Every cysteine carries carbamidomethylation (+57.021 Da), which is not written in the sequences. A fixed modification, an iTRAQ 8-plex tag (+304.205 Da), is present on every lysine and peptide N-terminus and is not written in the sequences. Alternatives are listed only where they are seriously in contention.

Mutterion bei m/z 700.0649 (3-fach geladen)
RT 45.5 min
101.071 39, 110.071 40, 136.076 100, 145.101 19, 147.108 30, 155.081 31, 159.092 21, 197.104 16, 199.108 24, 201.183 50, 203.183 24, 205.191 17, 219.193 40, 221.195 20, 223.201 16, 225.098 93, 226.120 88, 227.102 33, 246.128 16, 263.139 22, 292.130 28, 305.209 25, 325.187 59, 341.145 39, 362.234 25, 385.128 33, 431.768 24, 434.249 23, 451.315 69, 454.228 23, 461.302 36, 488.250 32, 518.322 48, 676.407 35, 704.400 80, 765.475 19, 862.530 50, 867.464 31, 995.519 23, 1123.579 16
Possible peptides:
  GVGWYQQLPGSGLK [firm]
Chemical formula: C83[13C]14H152N24[15N]2O25 | Calculated monoisotopic mass: 2097.1832 Da | Share of listed intensity explained: 42% | Bonds covered: 10 of 13 | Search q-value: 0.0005 | Organism: Capra hircus | Cleavage: one end was not made by the enzyme
Assignments: imm. Q 101.071 | imm. Y 136.076 | imm. W 159.092 | b1 362.234 | y6++ 431.768 | y1 451.315 | b2 461.302 | b3 518.322 | a4 676.407 | b4 704.400 | y5 765.475 | y6 862.530 | b5 867.464 | b6 995.519 | b7 1123.579

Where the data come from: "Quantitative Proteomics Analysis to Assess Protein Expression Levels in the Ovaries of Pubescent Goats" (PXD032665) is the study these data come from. Taxon: Capra hircus. Digestion of the proteins employed trypsin. Spectra were acquired on Q Exactive HF.